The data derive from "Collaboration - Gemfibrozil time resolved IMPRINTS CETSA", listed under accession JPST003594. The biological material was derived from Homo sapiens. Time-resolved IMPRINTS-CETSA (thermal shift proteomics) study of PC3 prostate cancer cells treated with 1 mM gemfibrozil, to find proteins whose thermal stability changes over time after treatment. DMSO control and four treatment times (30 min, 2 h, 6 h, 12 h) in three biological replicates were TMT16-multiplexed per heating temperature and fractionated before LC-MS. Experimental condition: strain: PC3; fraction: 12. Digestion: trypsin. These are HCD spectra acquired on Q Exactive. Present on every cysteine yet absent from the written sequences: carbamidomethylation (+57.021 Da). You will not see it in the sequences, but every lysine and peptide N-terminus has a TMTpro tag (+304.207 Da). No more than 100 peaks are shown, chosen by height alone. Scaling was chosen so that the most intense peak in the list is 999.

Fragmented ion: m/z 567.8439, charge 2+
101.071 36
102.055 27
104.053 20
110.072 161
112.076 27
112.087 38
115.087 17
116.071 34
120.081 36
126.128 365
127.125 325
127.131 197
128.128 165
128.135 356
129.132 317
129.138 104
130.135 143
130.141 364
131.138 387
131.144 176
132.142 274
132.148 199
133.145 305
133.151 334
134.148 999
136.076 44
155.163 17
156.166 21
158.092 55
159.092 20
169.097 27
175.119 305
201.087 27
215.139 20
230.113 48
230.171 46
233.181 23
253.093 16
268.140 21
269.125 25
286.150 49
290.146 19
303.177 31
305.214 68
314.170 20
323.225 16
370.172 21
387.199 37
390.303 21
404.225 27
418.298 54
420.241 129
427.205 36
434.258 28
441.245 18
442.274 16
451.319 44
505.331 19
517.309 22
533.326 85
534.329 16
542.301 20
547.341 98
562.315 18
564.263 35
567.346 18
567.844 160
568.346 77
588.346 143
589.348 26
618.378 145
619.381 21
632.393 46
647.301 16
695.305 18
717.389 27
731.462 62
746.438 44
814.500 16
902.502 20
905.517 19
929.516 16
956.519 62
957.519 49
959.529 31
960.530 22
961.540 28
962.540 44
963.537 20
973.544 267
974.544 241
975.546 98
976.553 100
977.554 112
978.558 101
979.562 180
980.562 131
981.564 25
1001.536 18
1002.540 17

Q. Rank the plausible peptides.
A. LEALTQR
Match probability: 99%

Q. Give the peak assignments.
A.
134.15 tag reporter
131.14 tag reporter
126.13 tag reporter
130.14 tag reporter
128.14 tag reporter
133.15 tag reporter
127.13 tag reporter
129.13 tag reporter
133.15 tag reporter
175.12 y1
132.14 tag reporter
132.15 tag reporter
127.13 tag reporter
131.14 tag reporter
128.13 tag reporter
567.84 precursor++
618.38 b3
130.14 tag reporter
588.35 y5
129.14 tag reporter
547.34 b2
568.35 precursor++ M+1
305.21 tag ion
731.46 b4
158.09 y1-NH3
418.30 b1
286.15 y2-NH3
112.09 immonium R-NH3
387.20 y3-NH3
101.07 immonium Q
303.18 y2
717.39 y6
102.06 immonium E
404.23 y3
589.35 y5 M+1
517.31 y4
390.30 a1
619.38 b3 M+1
314.17 EAL internal
814.50 b5-H2O

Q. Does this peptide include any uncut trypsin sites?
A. No, none.

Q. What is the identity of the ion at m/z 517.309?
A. At m/z 517.309 the ion is y4, which denotes the last 4 residues (LTQR), charge 1+.

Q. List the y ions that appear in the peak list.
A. y1, y2, y3, y4, y5 and y6.

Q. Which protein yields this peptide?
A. LIM domain-containing protein 1 (LIMD1, Q9UGP4), residues 449 to 455.